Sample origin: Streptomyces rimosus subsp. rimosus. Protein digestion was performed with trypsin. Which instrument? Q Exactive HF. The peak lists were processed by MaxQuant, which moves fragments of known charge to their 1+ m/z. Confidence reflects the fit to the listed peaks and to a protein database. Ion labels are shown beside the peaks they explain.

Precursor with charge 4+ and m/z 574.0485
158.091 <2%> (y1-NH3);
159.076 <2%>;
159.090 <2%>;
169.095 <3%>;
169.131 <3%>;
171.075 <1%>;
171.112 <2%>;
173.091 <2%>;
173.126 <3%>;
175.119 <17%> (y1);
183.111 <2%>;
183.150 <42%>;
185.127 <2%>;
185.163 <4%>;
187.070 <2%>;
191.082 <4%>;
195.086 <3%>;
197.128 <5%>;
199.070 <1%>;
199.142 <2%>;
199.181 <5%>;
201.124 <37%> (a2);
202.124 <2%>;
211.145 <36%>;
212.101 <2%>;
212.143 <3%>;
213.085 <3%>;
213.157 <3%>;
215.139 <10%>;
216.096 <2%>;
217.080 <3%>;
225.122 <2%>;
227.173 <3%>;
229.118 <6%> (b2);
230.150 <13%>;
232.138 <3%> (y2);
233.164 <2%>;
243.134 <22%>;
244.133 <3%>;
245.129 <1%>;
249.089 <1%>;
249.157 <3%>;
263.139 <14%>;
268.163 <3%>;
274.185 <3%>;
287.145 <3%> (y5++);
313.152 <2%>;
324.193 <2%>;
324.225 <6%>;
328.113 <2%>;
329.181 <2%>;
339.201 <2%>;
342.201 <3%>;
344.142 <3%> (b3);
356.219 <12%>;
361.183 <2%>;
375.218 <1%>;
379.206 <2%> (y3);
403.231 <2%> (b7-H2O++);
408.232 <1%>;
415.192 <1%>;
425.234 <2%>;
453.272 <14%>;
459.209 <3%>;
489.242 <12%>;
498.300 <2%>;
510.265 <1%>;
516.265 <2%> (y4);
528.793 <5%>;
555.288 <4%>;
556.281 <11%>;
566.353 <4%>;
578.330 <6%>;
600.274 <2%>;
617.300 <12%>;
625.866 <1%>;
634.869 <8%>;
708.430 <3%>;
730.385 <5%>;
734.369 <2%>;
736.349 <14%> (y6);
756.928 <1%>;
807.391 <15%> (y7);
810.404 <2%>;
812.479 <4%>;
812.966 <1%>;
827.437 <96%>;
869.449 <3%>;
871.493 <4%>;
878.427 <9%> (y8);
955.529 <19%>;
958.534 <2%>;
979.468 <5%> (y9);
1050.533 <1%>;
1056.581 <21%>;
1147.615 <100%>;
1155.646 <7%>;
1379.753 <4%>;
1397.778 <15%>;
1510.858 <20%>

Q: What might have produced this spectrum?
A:
#1 DLDLLRPIYSQTAAYGHFGR	very strong

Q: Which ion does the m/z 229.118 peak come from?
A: m/z: 229.118 | Ion: b2 | Description: the first 2 residues (DL), charge 1+

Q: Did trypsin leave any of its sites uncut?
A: None.

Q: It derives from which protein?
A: S-adenosylmethionine synthase (metK, A0ABY3ZBU8), residues 361 to 380.